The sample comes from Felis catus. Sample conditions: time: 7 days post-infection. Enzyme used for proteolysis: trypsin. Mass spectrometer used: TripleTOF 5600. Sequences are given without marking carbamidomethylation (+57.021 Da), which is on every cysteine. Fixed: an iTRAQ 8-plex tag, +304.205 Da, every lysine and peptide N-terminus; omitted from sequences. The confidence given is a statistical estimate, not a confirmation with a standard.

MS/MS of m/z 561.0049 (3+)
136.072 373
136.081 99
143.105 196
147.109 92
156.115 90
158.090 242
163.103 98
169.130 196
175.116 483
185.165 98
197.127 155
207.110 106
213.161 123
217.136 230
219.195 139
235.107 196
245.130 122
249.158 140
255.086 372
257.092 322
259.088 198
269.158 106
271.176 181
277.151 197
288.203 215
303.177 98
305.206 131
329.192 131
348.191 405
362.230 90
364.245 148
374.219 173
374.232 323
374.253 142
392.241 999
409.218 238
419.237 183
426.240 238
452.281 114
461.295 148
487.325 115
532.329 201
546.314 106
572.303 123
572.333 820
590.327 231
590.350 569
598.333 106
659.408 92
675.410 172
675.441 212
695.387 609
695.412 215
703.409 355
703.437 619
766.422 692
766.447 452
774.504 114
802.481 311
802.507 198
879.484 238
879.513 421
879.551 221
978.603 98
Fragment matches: 158.09 [y1-NH3]; 175.12 [y1]; 185.17 [internal LV-CO]; 213.16 [internal LV]; 217.14 [internal LM-CO]; 235.11 [internal AY]; 245.13 [internal LM]; 271.18 [y2-NH3]; 288.20 [y2]; 348.19 [internal IAY]; 364.25 [a1]; 392.24 [b1]; 419.24 [y3]; 461.30 [a2]; 532.33 [y4]; 572.33 [b3-H2O]; 590.35 [b3]; 695.39 [y5]; 703.44 [b4]; 766.42 [y6]; 774.50 [a5]; 802.51 [b5]; 879.51 [y7]
Proposed sequence: SPTLVIAYLMLR (99%)
Molecular formula: C71[13C]7H133N18[15N]O19S; Cleavages seen: 10 of 11; Measured neutral mass: 1679.993 Da; Residues the ladder does not order: P2-T3